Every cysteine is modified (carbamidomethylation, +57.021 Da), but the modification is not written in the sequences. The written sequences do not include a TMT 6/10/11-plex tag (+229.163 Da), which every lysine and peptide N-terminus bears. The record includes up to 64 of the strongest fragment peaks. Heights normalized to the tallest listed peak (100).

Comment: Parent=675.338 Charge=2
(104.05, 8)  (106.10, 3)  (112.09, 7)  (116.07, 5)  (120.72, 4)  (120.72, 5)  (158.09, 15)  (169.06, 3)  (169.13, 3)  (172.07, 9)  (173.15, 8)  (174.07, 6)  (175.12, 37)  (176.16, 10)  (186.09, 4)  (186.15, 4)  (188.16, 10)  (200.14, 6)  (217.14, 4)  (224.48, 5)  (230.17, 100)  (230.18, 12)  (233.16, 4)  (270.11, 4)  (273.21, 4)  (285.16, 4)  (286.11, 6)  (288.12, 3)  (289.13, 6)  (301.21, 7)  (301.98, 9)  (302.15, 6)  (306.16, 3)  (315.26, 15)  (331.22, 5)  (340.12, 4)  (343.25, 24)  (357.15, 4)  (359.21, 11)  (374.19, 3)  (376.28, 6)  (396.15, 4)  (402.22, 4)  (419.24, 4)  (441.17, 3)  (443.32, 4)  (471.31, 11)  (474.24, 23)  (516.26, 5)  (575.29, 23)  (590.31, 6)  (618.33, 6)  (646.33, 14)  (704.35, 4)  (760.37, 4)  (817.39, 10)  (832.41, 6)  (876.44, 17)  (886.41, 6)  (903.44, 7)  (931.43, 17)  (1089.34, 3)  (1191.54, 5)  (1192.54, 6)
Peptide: EDTANGNIMR - 0.99
Mods: only the fixed ones | Molecular formula: C51[13C]4H93N16[15N]O20S | Calculated monoisotopic mass: 1348.6608 Da | Share of listed intensity explained: 61% | Organism: Drosophila melanogaster | Neutral mass: 1348.661 Da | Residues whose order the peaks leave open: none
Matched peaks:
104.05,imm M
112.09,imm R-NH3
158.09,y1-NH3
175.12,y1
230.17,intact tag
270.11,int. DTA-H2O
285.16,int. GNI
286.11,int. NGN
288.12,int. DTA
289.13,y2-NH3
306.16,y2
331.22,a1
357.15,int. ANGN
359.21,b1
402.22,y3-NH3
419.24,y3
474.24,b2
516.26,y4-NH3
575.29,b3
590.31,y5
618.33,a4
646.33,b4
704.35,y6
760.37,b5
817.39,b6
876.44,y8
903.44,a7
931.43,b7

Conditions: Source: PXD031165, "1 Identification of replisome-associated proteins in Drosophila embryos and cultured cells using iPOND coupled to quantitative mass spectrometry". The sample was taken from Drosophila melanogaster. EdU pulse (about 10 min) or thymidine chase (30 min), formaldehyde fixation, click biotinylation, streptavidin capture; trypsin digestion, TMT10plex labelling, MudPIT LC-MS/MS on Exploris 480 (embryos) or Q Exactive HF (S2 cells), Proteome Discoverer search results. Experimental condition: material: whole embryos; time: 3-5 h after egg laying (post-MZT); extract: iPOND streptavidin pull-down of EdU-labelled nascent chromatin; multiplexed conditions: EdU pulse and thymidine chase replicates. Digest: trypsin. Fragmentation used: HCD.